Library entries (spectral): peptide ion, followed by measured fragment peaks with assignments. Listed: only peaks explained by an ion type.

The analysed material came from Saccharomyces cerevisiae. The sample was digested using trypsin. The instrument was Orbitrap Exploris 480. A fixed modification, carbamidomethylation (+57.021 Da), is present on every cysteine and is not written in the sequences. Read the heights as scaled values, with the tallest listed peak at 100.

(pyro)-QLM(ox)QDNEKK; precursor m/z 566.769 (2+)
(129.102,55) (y1-H2O)
(130.086,29) (y1-NH3)
(147.113,46) (y1)
(197.128,18) (a2)
(207.114,5) (b2-H2O)
(244.093,7) (QD internal)
(275.207,25) (y2)
(308.160,11) (y5-H2O^2+)
(372.158,62) (b3)
(372.681,9) (y6-NH3^2+)
(386.237,7) (y3-H2O)
(389.185,7) (LM(ox)Q internal)
(404.250,5) (y3)
(422.712,17) (y7-CH4SO^2+)
(454.711,16) (y7^2+)
(518.294,24) (y4)
(534.771,100) (prec-CH4SO^2+)
(557.765,10) (prec-H2O^2+)
(558.259,8) (prec-NH3^2+)
(633.317,39) (y5)
(743.367,14) (y6-H2O)
(744.349,41) (y6-NH3)
(761.377,35) (y6)
(858.337,7) (b7)
(908.422,10) (y7)
Probability correct: 99%

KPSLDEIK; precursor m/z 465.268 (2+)
(101.107,8) (a1)
(129.102,100) (y1-H2O)
(130.086,25) (y1-NH3)
(147.113,36) (y1)
(242.186,7) (y2-H2O)
(260.197,20) (y2)
(389.237,8) (y3)
(401.220,10) (y7^2+)
(456.757,11) (prec-NH3^2+)
(617.352,7) (y5)
(670.341,20) (b6)
(704.384,22) (y6)
(783.419,6) (b7)
(801.434,78) (y7)
Probability correct: 99%

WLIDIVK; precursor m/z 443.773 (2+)
(129.102,22) (y1-H2O)
(130.087,25) (y1-NH3)
(147.113,47) (y1)
(159.091,100) (immonium W)
(201.124,17) (ID-CO internal)
(229.119,13) (ID internal)
(246.182,34) (y2)
(272.175,52) (a2)
(300.171,10) (b2)
(342.203,49) (LID internal)
(359.265,14) (y3)
(455.288,12) (LIDI internal)
(474.293,29) (y4)
(587.383,39) (y5)
(700.461,32) (y6)
Probability correct: 99%

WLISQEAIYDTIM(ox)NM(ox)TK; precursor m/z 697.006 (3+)
(101.071,8) (immonium Q)
(102.055,10) (immonium E)
(129.102,29) (y1-H2O)
(136.076,100) (immonium Y)
(147.113,7) (y1)
(159.092,17) (immonium W)
(216.098,13) (SQ internal)
(248.161,6) (y2)
(272.176,42) (a2)
(279.098,17) (YD internal)
(300.171,32) (b2)
(345.141,12) (SQE internal)
(413.255,7) (b3)
(416.178,17) (SQEA internal)
(509.239,20) (y4)
(592.276,31) (y5-CH4SO)
(656.273,44) (y5)
(705.359,16) (y6-CH4SO)
(740.364,8) (b6-NH3)
(757.388,20) (b6)
(769.358,18) (y6)
(806.408,18) (y7-CH4SO)
(810.417,7) (b7-H2O)
(811.402,10) (b7-NH3)
(828.425,28) (b7)
(870.406,21) (y7)
(921.434,29) (y8-CH4SO)
(941.510,11) (b8)
(967.421,7) (y8-H2O)
(985.433,28) (y8)
(1084.497,27) (y9-CH4SO)
(1130.487,7) (y9-H2O)
(1148.498,24) (y9)
Probability correct: 99%

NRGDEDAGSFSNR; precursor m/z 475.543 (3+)
(102.055,8) (immonium E)
(112.087,4) (immonium R-NH3)
(120.081,25) (immonium F)
(145.061,4) (GS internal)
(158.091,3) (y1-NH3)
(175.119,15) (y1)
(207.114,15) (SF-CO internal)
(235.109,3) (SF internal)
(254.125,3) (b2-NH3)
(262.135,6) (y4^2+)
(271.150,4) (b2)
(272.137,4) (y2-NH3)
(289.162,7) (y2)
(325.158,6) (y6-H2O^2+)
(344.138,9) (b6^2+)
(376.194,58) (y3)
(379.661,4) (b7^2+)
(443.201,15) (b4)
(523.262,38) (y4)
(572.240,20) (b5)
(610.294,28) (y5)
(649.303,18) (y6-H2O)
(667.316,56) (y6)
(670.247,7) (b6-NH3)
(687.269,100) (b6)
(720.349,7) (y7-H2O)
(738.355,9) (y7)
(758.309,11) (b7)
(797.321,4) (b8-H2O)
(815.327,19) (b8)
(884.347,5) (b9-H2O)
Probability correct: 99%